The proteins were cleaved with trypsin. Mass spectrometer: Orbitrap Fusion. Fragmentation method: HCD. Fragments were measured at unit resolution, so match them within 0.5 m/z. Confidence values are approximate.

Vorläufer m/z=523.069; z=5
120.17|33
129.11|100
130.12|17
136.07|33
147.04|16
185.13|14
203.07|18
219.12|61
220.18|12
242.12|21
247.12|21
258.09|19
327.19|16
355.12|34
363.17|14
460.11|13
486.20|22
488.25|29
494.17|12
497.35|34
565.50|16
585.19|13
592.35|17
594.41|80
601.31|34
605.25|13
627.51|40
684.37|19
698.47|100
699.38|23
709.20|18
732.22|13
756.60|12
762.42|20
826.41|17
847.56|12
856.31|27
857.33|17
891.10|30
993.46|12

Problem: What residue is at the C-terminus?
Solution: The residue is lysine (K).

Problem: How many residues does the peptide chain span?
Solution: It contains 24 residues.

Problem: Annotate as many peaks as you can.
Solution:
147.04	y1
363.17	y3
494.17	y4
709.20	y6
355.12	y6^2
856.31	y7
993.46	y8
497.35	y8^2
698.47	y12^2
762.42	y13^2
847.56	y15^2
891.10	y16^2
594.41	y16^3
627.51	y17^3
247.12	b2
488.25	b5
601.31	b6
129.11	y1-H2O
258.09	y2-H2O
605.25	y5-NH3
219.12	a2
732.22	b7 or b15-H2O^2
120.17	imm(F)
857.33	y7 iso1

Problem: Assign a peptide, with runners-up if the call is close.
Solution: {"VFPSGLMVSGIKPPAHHFSQMSEK": "high"}